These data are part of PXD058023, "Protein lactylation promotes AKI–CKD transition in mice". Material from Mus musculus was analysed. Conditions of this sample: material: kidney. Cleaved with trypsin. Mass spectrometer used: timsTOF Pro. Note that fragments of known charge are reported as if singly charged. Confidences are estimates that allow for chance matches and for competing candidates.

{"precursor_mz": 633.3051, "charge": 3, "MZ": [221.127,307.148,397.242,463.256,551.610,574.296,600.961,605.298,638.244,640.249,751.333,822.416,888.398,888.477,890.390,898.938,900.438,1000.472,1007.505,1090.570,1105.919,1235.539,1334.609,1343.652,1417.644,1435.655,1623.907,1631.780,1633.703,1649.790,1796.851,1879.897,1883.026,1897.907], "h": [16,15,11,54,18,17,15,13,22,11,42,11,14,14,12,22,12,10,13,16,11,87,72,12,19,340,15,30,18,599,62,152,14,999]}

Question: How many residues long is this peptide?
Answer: 15 residues long.

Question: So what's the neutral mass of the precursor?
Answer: Applying (m/z − 1.00728) × 3 yields 1896.893 Da.

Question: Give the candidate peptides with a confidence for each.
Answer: TFK(hib)TVFAEHISDEC(cam)K - probable

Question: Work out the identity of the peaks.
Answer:
307.15: y2 +C(cam)K
638.24: y5 +SDE
751.33: y6 +I
888.40: y7 +H
1235.54: y10 +FAE
1334.61: y11 +V
1435.66: y12 +T
1649.79: y13 +K(hib)
1796.85: y14 +F
898.94: y14++
463.26: b3 +TFK(hib)
574.30: b9++
1417.64: y12-H2O
1631.78: y13-H2O
221.13: a2
1897.91: p

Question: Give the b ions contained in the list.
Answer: b3 and b9.

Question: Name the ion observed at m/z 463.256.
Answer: m/z 463.256: b3, the first 3 residues (TFK), charge 1+.

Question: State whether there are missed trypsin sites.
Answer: The peptide contains none.

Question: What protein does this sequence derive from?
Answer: Large ribosomal subunit protein uL3 (Rpl3, P27659), residues 101 to 115.